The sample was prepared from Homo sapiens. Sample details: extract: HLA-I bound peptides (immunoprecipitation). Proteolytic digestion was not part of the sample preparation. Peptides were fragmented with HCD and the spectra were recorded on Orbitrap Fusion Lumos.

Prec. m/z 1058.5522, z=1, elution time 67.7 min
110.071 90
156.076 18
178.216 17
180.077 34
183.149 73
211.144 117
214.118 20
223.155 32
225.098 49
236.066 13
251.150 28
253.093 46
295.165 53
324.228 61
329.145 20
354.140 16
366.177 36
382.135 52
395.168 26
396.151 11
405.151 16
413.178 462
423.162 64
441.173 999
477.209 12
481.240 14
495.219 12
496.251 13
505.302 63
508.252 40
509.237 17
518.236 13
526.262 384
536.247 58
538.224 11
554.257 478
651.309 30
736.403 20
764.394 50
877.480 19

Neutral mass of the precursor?
Multiplying (m/z − 1.00728) by 1 gives a neutral mass of 1057.545 Da.

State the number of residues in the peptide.
Residues: 9.

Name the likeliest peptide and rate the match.
STDHIPILY
Confidence in the match: near certain, 99%

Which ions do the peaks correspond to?
441.173 → b(4)
554.257 → b(5)
413.178 → a(4)
526.262 → a(5)
211.144 → int IP
110.071 → H immonium
183.149 → int IP-CO
423.162 → b(4)-H2O
505.302 → y(4)
324.228 → int IPI
536.247 → b(5)-H2O
295.165 → y(2)
764.394 → b(7)
225.098 → int DH-CO
253.093 → int DH
366.177 → int DHI
223.155 → int HI-CO
651.309 → b(6)
251.150 → int HI
736.403 → a(7)
877.480 → b(8)
354.140 → int TDH

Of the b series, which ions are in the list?
b4, b5, b6, b7 and b8.